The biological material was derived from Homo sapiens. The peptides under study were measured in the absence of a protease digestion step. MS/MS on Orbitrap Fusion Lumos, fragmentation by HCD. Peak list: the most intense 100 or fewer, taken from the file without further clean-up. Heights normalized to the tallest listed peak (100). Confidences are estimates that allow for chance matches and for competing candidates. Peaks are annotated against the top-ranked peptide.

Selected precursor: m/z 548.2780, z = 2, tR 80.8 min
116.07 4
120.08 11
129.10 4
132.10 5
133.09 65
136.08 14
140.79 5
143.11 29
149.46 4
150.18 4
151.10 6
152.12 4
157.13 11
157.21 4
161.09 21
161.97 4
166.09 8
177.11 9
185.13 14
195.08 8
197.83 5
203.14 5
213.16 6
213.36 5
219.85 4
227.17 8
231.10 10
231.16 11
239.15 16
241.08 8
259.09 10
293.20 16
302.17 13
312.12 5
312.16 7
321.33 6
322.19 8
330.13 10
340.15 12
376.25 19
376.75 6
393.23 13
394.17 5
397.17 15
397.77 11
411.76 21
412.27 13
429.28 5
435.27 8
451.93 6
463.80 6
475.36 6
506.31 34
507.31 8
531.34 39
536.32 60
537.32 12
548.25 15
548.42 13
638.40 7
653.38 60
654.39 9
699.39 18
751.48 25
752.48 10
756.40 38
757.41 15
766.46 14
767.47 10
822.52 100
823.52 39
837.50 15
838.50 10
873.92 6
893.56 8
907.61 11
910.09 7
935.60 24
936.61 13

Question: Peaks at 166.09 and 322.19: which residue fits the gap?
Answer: The separation is 156.10, consistent with arginine (R) at residue mass 156.10.

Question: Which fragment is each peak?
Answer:
* 166.09 = y1
* 322.19 = y2
* 435.27 = y3
* 536.32 = y4
* 699.39 = y5
* 756.40 = y6
* 241.08 = b2
* 340.15 = b3
* 397.17 = b4
* 312.16 = a3
* 120.08 = immonium F
* 136.08 = immonium Y
* 537.32 = y4 iso1
* 757.41 = y6 iso1

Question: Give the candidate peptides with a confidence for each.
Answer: (pyro)-QEVGYTIRF
Confidence: 99%

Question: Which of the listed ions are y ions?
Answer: y1, y2, y3, y4, y5 and y6.

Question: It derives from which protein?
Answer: ATP-dependent RNA helicase DHX8 (DHX8, Q14562), residues 640 to 648.

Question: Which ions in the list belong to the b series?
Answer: b2, b3 and b4.

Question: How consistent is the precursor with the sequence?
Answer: Compared with the calculated m/z (548.2771), the error amounts to +1.6 ppm.